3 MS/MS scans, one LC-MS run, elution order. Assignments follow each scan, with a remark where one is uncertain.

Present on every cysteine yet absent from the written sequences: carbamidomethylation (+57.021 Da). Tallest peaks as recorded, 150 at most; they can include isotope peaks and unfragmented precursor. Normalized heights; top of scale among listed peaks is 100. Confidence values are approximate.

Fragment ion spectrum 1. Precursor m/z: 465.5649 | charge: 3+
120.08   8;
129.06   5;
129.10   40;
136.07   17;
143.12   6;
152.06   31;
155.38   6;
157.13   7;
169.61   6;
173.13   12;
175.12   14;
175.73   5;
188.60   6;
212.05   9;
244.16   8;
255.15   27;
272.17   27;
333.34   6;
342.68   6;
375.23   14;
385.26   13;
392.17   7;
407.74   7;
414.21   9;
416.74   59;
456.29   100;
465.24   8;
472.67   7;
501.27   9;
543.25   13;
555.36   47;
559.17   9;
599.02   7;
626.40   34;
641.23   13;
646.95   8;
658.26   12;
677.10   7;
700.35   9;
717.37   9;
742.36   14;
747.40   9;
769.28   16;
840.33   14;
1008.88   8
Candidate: RTS[Phospho]SEQAVALPR
Probability correct: 40%
Competing matches: RTSS[Phospho]EQAVALPR, 30%; RT[Phospho]SSEQAVALPR, 25%
The doubt is over which residue is modified.
Assignments (first sequence):
175.12: y1
255.15: y2-NH3
272.17: y2
385.26: y3
414.21: b4-H3PO4
456.29: y4
543.25: b5-H3PO4
555.36: y5
626.40: y6
641.23: b5
742.36: b7-H3PO4
769.28: b6
840.33: b7

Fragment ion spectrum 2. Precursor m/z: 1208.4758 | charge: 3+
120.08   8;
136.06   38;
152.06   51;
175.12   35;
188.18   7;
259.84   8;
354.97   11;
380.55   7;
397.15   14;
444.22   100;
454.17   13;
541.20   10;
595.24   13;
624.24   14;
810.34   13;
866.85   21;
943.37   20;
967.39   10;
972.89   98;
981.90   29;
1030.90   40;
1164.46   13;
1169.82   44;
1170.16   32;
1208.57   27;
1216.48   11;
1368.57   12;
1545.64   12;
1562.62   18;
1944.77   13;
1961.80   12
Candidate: DSGHGSTSVDSEGFSIPDTGSHCSSEYAASS[Phospho]PGDR
Probability correct: 75%
Competing matches: DSGHGSTSVDSEGFSIPDTGSHCSSEYAAS[Phospho]SPGDR, 10%
The doubt is over which residue is modified.
Assignments (first sequence):
120.08: F immonium
175.12: y1
397.15: b4
444.22: y4
454.17: b5
541.20: b6
624.24: b7-H2O
810.34: b9-H2O
943.37: b10
967.39: b20²⁺
981.90: y19-H3PO4²⁺
1030.90: y19²⁺
1216.48: b13
1368.57: y13-H3PO4
1545.64: b16-H2O

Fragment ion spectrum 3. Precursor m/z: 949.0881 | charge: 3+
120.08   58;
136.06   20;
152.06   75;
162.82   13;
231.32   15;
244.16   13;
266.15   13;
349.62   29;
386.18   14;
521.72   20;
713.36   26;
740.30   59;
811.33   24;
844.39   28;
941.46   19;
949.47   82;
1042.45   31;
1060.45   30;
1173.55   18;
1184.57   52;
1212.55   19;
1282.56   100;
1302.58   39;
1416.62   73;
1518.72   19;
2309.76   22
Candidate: RNDEITDESLENFPSSTVAGGSQS[Phospho]PK
Probability correct: 70%
Competing matches: RNDEITDESLENFPSSTVAGGS[Phospho]QSPK, 20%
The doubt is over which residue is modified.
Assignments (first sequence):
120.08: F immonium
244.16: y2
386.18: b3
521.72: b9-H2O²⁺
713.36: y8-H3PO4
740.30: y7
811.33: y8
844.39: b7
1042.45: b9-H2O
1060.45: b9
1173.55: b10
1184.57: y13-H3PO4
1282.56: y13
1302.58: b11
1416.62: b12

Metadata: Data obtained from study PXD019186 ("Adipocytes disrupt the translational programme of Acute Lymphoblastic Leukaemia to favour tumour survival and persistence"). Sample: Homo sapiens. The study asks how bone marrow adipocytes change the signalling of acute lymphoblastic leukaemia cells. Nalm-6 cells were co-cultured with 3T3-L1 adipocytes or pre-adipocytes for 24 or 72 h, then profiled by label-free phosphoproteomics. There were two biological replicates per condition, each injected twice. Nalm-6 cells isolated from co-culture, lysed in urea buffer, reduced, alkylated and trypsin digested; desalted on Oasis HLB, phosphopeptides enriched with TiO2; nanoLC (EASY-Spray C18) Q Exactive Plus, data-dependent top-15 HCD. Experimental condition: strain: Nalm-6; material: leukaemia cells isolated from co-culture; health: acute lymphoblastic leukaemia; medium: RPMI 1640 with 10% FBS; extract: phosphopeptides (TiO2 enrichment). Proteolysis: trypsin.